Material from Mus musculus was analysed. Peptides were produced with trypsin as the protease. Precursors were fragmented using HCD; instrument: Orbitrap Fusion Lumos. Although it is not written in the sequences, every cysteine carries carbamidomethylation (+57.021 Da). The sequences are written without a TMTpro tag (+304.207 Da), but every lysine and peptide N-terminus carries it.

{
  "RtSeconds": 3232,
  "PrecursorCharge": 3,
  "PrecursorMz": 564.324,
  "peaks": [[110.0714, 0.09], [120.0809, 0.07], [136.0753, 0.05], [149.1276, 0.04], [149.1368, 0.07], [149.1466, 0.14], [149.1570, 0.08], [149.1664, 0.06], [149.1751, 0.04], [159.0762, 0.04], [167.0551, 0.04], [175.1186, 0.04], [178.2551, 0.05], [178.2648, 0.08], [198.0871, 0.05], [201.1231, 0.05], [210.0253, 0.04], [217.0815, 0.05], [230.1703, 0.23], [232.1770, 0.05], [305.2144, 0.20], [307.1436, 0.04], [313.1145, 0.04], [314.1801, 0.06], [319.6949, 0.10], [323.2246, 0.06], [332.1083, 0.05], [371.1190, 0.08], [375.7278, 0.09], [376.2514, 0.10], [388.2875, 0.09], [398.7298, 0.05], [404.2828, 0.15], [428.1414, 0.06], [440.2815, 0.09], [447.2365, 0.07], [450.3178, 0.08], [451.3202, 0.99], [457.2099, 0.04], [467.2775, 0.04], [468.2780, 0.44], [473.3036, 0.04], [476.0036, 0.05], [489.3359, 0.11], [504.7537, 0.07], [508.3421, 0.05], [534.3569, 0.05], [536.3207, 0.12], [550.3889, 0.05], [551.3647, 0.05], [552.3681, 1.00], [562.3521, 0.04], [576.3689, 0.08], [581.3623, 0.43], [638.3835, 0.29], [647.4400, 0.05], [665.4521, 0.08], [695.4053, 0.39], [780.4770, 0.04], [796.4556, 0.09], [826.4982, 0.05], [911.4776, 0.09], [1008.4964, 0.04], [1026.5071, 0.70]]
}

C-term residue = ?
Residue: lysine (K).

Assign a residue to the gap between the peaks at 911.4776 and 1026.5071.
Measured gap 115.0295 versus residue mass 115.0269: a match to aspartate (D).

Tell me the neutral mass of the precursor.
1689.950 Da, which is the difference m/z − 1.00728 multiplied by 3.

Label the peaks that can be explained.
451.3202 -> y1; 552.3681 -> y2; 665.4521 -> y3; 780.4770 -> y4; 468.2780 -> b1; 581.3623 -> b2; 638.3835 -> b3; 695.4053 -> b4; 796.4556 -> b5; 911.4776 -> b6; 1026.5071 -> b7; 534.3569 -> y2-H2O; 647.4400 -> y3-H2O; 1008.4964 -> b7-H2O; 440.2815 -> a1; 159.0762 -> internal-GT; 217.0815 -> internal-TD; 332.1083 -> internal-TDD; 136.0753 -> immonium Y; 305.2144 -> whole tag

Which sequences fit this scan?
YLGGTDDLTK (confidence 0.99)

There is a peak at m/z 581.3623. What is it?
m/z 581.3623 is assigned as b2, that is, the first 2 residues (YL), charge 1+.

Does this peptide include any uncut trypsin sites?
No, none.